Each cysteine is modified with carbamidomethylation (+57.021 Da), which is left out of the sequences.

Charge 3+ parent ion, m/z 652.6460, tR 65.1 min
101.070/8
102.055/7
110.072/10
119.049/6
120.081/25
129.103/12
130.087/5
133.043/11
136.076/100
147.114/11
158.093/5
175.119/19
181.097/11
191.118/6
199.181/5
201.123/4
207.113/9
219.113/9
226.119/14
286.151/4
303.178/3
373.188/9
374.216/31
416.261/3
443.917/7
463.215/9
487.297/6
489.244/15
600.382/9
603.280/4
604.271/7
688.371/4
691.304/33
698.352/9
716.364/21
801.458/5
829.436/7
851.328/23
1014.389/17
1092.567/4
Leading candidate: LPQFTELIYCSDDAGAR
Probability: 99%
Mods: only the fixed ones; Chemical formula: C85H130N22O29S; Mass error: +3.4 ppm; Explained intensity: 73%; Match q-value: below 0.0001; Protein match: UDP-N-acetylmuramate--L-alanine ligase (murC, A0AA87TF50); Measured neutral mass: 1954.916 Da; Order taken from the database: L1-E6, G15-A16
Fragment ions:
101.070/8 (imm Q)
102.055/7 (imm E)
110.072/10 (unassigned)
119.049/6 (unassigned)
120.081/25 (imm F)
129.103/12 (unassigned)
130.087/5 (unassigned)
133.043/11 (imm C(cam))
136.076/100 (imm Y)
147.114/11 (unassigned)
158.093/5 (y1-NH3)
175.119/19 (y1)
181.097/11 (unassigned)
191.118/6 (unassigned)
199.181/5 (unassigned)
201.123/4 (unassigned)
207.113/9 (unassigned)
219.113/9 (unassigned)
226.119/14 (int. PQ)
286.151/4 (y3-NH3)
303.178/3 (y3)
373.188/9 (int. PQF)
374.216/31 (y4)
416.261/3 (unassigned)
443.917/7 (unassigned)
463.215/9 (unassigned)
487.297/6 (unassigned)
489.244/15 (y5)
600.382/9 (unassigned)
603.280/4 (int. PQFTE)
604.271/7 (y6)
688.371/4 (a6)
691.304/33 (y7)
698.352/9 (b6-H2O)
716.364/21 (b6)
801.458/5 (unassigned)
829.436/7 (unassigned)
851.328/23 (y8)
1014.389/17 (y9)
1092.567/4 (unassigned)

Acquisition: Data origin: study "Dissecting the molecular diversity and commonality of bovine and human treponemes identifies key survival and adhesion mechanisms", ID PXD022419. Conditions of this sample: material: cell pellet. Digested with trypsin. Acquisition instrument: Q Exactive.